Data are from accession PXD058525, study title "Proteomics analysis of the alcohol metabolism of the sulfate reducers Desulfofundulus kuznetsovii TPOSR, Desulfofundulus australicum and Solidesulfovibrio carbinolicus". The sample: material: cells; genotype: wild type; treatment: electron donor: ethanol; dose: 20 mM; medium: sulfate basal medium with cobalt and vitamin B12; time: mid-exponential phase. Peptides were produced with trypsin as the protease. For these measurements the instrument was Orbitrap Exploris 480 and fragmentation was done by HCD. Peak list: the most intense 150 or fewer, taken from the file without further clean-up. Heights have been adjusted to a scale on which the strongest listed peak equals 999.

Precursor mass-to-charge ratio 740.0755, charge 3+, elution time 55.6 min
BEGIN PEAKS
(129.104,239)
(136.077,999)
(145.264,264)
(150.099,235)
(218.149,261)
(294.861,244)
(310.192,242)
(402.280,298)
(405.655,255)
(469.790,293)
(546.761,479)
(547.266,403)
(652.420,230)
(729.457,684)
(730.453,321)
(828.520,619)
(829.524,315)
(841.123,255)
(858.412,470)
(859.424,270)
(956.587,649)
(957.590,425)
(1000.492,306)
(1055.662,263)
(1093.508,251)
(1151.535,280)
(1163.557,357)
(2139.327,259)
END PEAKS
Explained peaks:
129.104	y1-H2O
136.077	imm(Y)
218.149	y2
402.280	y4
469.790	y9-H2O^2
729.457	y7
828.520	y8
829.524	y8 13C
858.412	b9
956.587	y9
957.590	y9 13C
1055.662	y10
1163.557	b12
Best candidate: GPAQFSAQAYAAVQVVVEALAK (90%)
Modified residues: none
Formula: C101H160N26O30
Monoisotopic mass: 2217.1794 Da
Precursor error: +11.4 ppm
Explained intensity: 58%
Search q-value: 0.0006
Source protein: Branched-chain amino acid ABC transporter substrate-binding protein (C3Y92_17535, A0A4P6HNW2)
Residues: 301-322
Precursor neutral mass: 2217.205 Da
Residues whose order the peaks leave open: G1-A9, Y10-A12, V16-E18, A19-L20, A21-K22